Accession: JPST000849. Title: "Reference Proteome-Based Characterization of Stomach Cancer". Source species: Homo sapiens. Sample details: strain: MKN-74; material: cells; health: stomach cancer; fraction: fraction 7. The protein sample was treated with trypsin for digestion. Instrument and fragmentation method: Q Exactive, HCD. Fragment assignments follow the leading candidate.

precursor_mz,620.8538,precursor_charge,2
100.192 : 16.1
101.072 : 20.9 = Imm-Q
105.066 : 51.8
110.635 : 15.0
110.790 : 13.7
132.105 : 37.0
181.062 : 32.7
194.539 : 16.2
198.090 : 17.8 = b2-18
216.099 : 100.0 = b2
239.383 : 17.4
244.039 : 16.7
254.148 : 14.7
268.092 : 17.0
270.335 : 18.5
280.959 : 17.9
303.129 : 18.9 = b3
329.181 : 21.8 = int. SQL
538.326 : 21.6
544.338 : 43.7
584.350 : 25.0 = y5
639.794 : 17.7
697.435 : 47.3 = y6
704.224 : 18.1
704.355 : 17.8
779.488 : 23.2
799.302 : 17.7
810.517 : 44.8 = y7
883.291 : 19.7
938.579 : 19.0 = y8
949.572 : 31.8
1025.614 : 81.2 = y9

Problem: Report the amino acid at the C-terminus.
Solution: Lysine, i.e. K.

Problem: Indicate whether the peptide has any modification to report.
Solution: Yes, list a heavy SILAC label on K11.

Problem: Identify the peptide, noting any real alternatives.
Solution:
  SQSQLLNTLTK(+8.01) - secure, 99%

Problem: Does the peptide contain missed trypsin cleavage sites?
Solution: It has none.

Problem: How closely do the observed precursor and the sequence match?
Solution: Against the calculated m/z of 620.8530, the error is +1.3 ppm.